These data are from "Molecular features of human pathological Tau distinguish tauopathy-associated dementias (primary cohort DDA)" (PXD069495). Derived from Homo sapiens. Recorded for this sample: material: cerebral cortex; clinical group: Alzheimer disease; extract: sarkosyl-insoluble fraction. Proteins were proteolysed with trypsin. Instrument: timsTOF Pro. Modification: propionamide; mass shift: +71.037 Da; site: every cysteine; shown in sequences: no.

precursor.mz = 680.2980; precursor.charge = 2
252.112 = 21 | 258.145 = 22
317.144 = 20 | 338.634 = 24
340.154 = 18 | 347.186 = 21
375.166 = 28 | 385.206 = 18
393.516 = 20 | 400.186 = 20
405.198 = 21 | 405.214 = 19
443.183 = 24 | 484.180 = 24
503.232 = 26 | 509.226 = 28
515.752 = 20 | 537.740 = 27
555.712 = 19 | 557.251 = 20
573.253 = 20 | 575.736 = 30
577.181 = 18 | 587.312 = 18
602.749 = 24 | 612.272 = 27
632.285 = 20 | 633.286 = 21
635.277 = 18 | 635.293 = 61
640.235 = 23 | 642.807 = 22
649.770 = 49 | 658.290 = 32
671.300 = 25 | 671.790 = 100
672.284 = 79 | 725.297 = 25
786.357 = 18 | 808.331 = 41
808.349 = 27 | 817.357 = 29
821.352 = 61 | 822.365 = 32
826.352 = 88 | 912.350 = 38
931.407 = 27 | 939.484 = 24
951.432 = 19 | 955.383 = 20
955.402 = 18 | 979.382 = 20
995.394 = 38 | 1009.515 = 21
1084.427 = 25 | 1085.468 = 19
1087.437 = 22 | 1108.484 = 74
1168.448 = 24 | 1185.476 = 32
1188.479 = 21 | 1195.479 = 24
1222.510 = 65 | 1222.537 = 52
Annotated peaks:
m/z 252.112: b2
m/z 258.145: y2-18
m/z 347.186: b3-18
m/z 405.198: y3
m/z 602.749: y10-18^2+
m/z 635.293: y5
m/z 671.300: p-18^2+
m/z 671.790: p-17^2+
m/z 725.297: b6
m/z 808.349: b7-18
m/z 821.352: y7
m/z 826.352: b7
m/z 955.402: b8
m/z 995.394: y8
m/z 1084.427: b9
m/z 1108.484: y9
m/z 1195.479: b10-18
m/z 1222.537: y10
What it could be:
1) HNLCGETEEEK (0.99)
Calculated mass: 1358.5772 Da
Explained intensity: 38%
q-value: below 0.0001
Order taken from the database: G5-E6, E10-K11